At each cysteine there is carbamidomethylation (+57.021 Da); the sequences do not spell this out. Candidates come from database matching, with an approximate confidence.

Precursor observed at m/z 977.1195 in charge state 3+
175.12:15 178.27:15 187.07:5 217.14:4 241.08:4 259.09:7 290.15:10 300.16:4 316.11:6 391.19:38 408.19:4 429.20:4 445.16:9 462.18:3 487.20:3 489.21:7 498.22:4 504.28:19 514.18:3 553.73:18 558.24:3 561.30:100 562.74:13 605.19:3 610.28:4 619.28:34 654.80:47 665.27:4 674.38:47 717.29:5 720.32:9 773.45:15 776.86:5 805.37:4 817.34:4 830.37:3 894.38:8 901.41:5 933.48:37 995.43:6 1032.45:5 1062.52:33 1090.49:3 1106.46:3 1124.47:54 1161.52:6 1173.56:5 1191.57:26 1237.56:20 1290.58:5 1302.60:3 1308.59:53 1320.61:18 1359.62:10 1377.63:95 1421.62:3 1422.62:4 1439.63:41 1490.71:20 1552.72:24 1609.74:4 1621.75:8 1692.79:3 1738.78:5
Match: FPYPCTQTELAMIGEEECVLGLTDR
Conf.: leaning, 75%
Other candidates: PFYPCTQTELAMIGEEECVLGLTDR (doubtful, 25%)
What each peak is, assuming the first: 175.12 -> y1; 187.07 -> int. GE; 217.14 -> a2; 241.08 -> int. EE-H2O; 259.09 -> int. EE; 290.15 -> y2; 300.16 -> int. IGE; 316.11 -> int. GEE; 391.19 -> y3; 408.19 -> b3; 429.20 -> int. IGEE; 445.16 -> int. GEEE; 487.20 -> int. PCTQ; 504.28 -> y4; 561.30 -> y5; 665.27 -> b5; 674.38 -> y6; 717.29 -> int. PCTQTE; 773.45 -> y7; 894.38 -> b7; 933.48 -> y8; 995.43 -> b8; 1062.52 -> y9; 1106.46 -> b9-H2O; 1124.47 -> b9; 1173.56 -> y10-H2O; 1191.57 -> y10; 1237.56 -> b10; 1290.58 -> b11-H2O; 1302.60 -> y11-H2O; 1308.59 -> b11; 1320.61 -> y11; 1359.62 -> y12-H2O; 1377.63 -> y12; 1421.62 -> b12-H2O; 1422.62 -> b12-H2O 13C; 1439.63 -> b12; 1490.71 -> y13; 1552.72 -> b13; 1609.74 -> b14; 1621.75 -> y14; 1692.79 -> y15; 1738.78 -> b15

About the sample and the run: Protein cleavage by trypsin. What were the spectra measured on? Orbitrap Fusion Lumos.